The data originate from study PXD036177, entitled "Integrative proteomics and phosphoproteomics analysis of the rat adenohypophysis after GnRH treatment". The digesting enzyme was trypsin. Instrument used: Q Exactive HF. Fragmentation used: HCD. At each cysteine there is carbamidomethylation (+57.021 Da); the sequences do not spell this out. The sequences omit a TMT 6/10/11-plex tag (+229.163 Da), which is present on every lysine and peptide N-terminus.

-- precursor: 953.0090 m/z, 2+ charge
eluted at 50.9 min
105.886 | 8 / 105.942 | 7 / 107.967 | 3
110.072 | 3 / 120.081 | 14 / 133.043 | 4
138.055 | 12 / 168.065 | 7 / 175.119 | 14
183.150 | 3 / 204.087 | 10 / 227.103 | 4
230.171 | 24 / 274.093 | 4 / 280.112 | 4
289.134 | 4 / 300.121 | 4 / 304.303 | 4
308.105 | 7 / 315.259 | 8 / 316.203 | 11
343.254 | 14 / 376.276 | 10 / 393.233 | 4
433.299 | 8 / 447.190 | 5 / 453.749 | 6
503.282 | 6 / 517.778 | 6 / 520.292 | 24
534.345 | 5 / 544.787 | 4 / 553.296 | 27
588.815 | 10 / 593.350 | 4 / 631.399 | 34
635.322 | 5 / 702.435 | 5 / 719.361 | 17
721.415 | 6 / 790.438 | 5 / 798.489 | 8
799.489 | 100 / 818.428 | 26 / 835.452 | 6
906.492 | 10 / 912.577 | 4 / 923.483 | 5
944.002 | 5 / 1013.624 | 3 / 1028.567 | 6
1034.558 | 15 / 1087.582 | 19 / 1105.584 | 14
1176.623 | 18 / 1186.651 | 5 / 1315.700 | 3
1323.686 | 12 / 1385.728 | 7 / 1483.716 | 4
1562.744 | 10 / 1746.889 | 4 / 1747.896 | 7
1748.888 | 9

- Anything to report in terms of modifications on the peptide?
  Nope.

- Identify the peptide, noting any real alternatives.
  LCSEVPILEDTLMR
Confidence: 0.99
Alternatives: none found

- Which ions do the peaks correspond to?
  immonium C(cam): 133.04
y1: 175.12
cleaved tag: 230.17
y2-NH3: 289.13
a1: 315.26
b1: 343.25
b2: 503.28
y4: 520.29
y5: 635.32
b4: 719.36
a5: 790.44
b5: 818.43
prec-H2O(2+): 944.00
b7: 1028.57
y9: 1087.58
y10: 1186.65
y11: 1315.70
b10: 1385.73
y13: 1562.74
Probable second peptide in the scan: YSIQNAQAAFCFSETIPAPTGK (3+), giving y1 376.28, y2 433.30, y3 534.35, b3 593.35, y4 631.40, y5 702.44, y6 799.49, b5 835.45, b6 906.49, y7 912.58, y8 1013.62, b8 1105.58, b9 1176.62, b10 1323.69, b11 1483.72